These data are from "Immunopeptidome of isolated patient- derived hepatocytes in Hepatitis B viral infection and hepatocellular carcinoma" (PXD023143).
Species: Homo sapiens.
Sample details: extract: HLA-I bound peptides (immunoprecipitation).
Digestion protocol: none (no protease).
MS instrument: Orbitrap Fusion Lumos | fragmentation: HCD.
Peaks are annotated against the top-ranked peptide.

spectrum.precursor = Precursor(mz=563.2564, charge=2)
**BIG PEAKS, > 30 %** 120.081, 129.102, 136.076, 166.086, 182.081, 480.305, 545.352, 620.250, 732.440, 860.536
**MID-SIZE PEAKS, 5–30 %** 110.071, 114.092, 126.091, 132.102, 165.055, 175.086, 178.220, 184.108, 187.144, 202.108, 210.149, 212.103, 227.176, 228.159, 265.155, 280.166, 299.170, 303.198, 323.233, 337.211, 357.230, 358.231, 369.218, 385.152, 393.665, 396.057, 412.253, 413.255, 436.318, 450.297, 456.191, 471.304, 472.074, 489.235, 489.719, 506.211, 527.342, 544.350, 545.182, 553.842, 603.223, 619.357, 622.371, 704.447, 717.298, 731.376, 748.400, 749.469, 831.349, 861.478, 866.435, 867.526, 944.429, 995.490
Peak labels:
- 182.081: y1 +Y
- 212.103: b2 +NP
- 620.250: b5 +FNM(+15.99)
- 717.298: b6 +P
- 831.349: b7 +N
- 944.429: b8 +L
- 489.235: y4-NH3
- 456.191: b4-NH3
- 603.223: b5-NH3
- 184.108: a2
- 120.081: imm(F)
- 136.076: imm(Y)
Leading candidate: NPFNM(+15.99)PNLY 99%
Mods: oxidation on M5
Chemical formula: C51H72N12O15S
Theoretical neutral mass: 1124.4961 Da
Precursor error: +1.9 ppm
Intensity explained: 23%
Backbone bonds with an ion: 5 of 8
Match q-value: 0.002
From protein: Stress-induced-phosphoprotein 1 (STIP1, P31948)
Protein's organism: Homo sapiens
Neutral mass: 1124.498 Da
Order taken from the database: N1-P2, F3-M5